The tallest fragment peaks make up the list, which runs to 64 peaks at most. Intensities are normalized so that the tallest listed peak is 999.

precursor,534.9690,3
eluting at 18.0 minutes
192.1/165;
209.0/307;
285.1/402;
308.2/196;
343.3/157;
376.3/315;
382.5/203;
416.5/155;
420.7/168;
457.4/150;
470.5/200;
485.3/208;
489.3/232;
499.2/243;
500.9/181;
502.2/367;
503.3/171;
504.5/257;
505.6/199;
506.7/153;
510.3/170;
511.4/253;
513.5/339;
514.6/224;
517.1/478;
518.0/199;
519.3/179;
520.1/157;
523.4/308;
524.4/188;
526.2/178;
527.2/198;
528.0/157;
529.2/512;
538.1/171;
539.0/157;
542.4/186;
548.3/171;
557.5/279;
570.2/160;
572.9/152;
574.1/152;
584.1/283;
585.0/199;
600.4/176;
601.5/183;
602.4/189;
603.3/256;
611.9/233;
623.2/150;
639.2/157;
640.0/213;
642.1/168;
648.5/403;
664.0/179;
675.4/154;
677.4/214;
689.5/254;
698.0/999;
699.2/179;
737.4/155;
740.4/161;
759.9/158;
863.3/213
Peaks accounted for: y1 +K(tmt) (376.3), y2 +L (489.3), y3 +N (603.3), y4 +H (740.4), y6^2 +AQ (470.5), y9^2 +QEV (648.5), y10^2 +V (698.0), b2 +AH (209.0), b3 +V (308.2), b8 (863.3), b9^2 +H (500.9), precursor-H2O^3 (529.2)
Putative peptide: AHVQEVAQHNLK(tmt), probability 99%
Mods: a TMT 6/10/11-plex tag on K12
Elemental formula: C67[13C]4H116N21[15N]O20
Theoretical neutral mass: 1601.8841 Da
Matched intensity: 27%
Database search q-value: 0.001
Residues whose order the peaks leave open: A1-H2, Q4-V6, A7-Q8

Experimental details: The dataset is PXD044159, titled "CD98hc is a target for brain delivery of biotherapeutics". The sample was sourced from Homo sapiens. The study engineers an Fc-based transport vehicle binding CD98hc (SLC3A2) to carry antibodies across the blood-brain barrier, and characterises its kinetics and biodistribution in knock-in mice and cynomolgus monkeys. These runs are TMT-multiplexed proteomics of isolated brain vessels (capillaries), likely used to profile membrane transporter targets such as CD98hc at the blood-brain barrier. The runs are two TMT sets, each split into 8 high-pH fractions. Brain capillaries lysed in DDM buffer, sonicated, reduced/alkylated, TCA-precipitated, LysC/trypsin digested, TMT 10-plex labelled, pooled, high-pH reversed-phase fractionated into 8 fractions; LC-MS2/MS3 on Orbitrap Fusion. Digestion: trypsin. Run on Orbitrap Fusion, fragmented with CID. Fragment masses are of low resolution, good to about 0.5 m/z.